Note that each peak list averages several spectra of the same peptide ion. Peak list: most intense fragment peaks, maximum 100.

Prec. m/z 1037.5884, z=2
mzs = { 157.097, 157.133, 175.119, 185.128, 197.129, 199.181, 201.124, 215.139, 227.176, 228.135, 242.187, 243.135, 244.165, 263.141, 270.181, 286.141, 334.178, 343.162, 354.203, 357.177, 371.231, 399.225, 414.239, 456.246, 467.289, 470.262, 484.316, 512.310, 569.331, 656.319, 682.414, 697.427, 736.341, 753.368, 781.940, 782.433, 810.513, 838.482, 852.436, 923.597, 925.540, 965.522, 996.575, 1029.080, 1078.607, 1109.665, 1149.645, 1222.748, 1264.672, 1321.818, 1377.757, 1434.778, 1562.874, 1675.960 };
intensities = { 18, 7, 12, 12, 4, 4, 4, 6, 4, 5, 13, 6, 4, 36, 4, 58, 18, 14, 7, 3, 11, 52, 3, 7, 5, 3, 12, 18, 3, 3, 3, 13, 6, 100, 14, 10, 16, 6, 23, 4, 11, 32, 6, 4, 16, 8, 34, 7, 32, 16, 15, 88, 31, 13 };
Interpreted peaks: b2 (157.097) | int(AI-CO) (157.133) | y1 (175.119) | int(AI) (185.128) | int(VP) (197.129) | int(IL-CO) (199.181) | int(EI-CO) (215.139) | int(IL) (227.176) | int(LK) (242.187) | int(EI) (243.135) | b3 (286.141) | int(GLDA) (357.177) | a4 (371.231) | b4 (399.225) | int(KGLD) (414.239) | a5 (484.316) | b5 (512.310) | y6 (656.319) | b7 (697.427) | y7-NH3 (736.341) | y7 (753.368) | y15++ (781.940) | y15++ isotope (782.433) | b8 (810.513) | y16++ (838.482) | y8 (852.436) | b9 (925.540) | y9 (965.522) | b10 (996.575) | prec-NH3++ (1029.080) | y10 (1078.607) | b11 (1109.665) | y11 (1149.645) | b12 (1222.748) | y12 (1264.672) | b13 (1321.818) | y13 (1377.757) | y14 (1434.778) | y15 (1562.874) | y16 (1675.960)
Proposed sequence: GVEILKGLDAILVPGGFGYR (confident)
Mods: none
Calculated monoisotopic mass: 2073.1623 Da
Matched intensity: 87%
Bond coverage: 14 of 19
Protein match: CTP synthase (pyrG, P0A7E5)
Protein's organism: Escherichia coli
Order not fixed by the main ion series: G1-V2, G15-Y19

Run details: The sample is from Escherichia coli. Note that fragmentation was by HCD.